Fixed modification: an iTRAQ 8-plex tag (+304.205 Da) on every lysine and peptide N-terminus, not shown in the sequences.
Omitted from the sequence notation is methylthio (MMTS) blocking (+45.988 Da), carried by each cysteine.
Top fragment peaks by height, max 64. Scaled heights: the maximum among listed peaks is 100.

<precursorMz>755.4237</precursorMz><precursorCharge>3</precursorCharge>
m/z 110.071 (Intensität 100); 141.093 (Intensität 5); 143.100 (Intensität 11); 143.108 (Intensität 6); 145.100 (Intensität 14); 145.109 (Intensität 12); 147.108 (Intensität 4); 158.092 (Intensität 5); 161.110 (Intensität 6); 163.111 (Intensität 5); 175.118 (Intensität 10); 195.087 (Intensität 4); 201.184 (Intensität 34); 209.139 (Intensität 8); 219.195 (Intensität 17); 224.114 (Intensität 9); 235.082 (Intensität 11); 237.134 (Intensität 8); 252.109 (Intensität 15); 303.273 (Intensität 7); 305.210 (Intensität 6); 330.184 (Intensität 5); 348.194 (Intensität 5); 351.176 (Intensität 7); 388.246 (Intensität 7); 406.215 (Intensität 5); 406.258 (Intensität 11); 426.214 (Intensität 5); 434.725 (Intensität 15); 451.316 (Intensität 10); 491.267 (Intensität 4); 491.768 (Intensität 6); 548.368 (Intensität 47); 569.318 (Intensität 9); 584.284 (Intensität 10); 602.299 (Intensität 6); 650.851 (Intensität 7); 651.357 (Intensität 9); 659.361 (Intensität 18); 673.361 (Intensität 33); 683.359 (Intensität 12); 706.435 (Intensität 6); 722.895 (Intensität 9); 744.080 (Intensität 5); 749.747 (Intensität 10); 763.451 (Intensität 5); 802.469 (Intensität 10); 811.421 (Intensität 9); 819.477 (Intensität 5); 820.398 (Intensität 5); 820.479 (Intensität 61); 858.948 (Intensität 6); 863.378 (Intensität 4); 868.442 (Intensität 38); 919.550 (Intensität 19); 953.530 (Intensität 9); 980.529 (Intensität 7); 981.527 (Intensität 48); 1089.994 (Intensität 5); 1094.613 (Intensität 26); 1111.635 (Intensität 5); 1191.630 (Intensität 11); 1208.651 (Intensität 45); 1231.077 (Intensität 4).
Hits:
1. TYNQGLINHVGGGTPK (confidence 99%)
Modifications: only the fixed ones; Calculated mass: 2263.2534 Da; Precursor error: -1.8 ppm; Explained intensity: 67%; Cleavages seen: 14 of 15; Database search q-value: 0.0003; Order not fixed by the main ion series: G13-T14
Matched peaks: 451.32 [y1+], 548.37 [y2+], 706.44 [y4+], 763.45 [y5+], 820.48 [y6+], 919.55 [y7+], 406.26 [b1+], 569.32 [b2+], 683.36 [b3+], 811.42 [b4+], 868.44 [b5+], 981.53 [b6+], 1094.61 [b7+], 1208.65 [b8+], 673.36 [b9++], 722.90 [b10++], 858.95 [b14++], 802.47 [y6-H2O+], 1191.63 [b8-NH3+], 953.53 [a6+], 749.75 [precursor-NH3+++], 209.14 [internal-HV-CO], 224.11 [internal-NH-CO], 237.13 [internal-HV], 252.11 [internal-NH], 351.18 [internal-NHV], 110.07 [imm. H], 305.21 [cleaved tag]

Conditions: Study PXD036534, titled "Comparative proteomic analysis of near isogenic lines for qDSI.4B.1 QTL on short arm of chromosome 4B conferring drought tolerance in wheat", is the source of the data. Sample organism: Triticum aestivum. Enzyme: trypsin. For these measurements the instrument was Q Exactive HF.